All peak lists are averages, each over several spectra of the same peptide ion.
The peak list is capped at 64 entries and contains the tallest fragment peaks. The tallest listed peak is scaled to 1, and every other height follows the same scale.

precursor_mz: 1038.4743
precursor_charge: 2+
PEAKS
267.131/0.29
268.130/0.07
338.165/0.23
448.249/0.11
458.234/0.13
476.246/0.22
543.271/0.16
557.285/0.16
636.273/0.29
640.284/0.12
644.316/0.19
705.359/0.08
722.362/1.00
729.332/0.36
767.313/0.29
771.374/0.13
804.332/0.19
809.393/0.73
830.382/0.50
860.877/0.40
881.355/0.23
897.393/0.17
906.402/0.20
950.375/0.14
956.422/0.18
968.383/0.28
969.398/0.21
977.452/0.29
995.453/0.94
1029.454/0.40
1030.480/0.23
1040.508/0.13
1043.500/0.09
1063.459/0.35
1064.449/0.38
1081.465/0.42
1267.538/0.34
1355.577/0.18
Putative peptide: GVTFAC[Carbamidomethyl]MNSIGESPSSLATF, 99%
Molecular formula: C89H138N22O31S2; Calculated mass: 2074.9340 Da; Bonds covered: 10 of 19
Explained peaks: 267.131: y2; 268.130: y2 13C; 338.165: y3; 448.249: a5; 458.234: b5-H2O; 476.246: b5; 557.285: PSSLAT internal; 636.273: b6; 722.362: y7; 767.313: b7; 809.393: y8; 881.355: b8; 950.375: b9-H2O; 968.383: b9; 969.398: b9 13C; 977.452: y10-H2O; 995.453: y10; 1029.454: parent-H2O++; 1063.459: b10-H2O; 1064.449: b10-NH3; 1081.465: b10; 1267.538: b12

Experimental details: Material from Zea mays was analysed. Fragmentation: CID.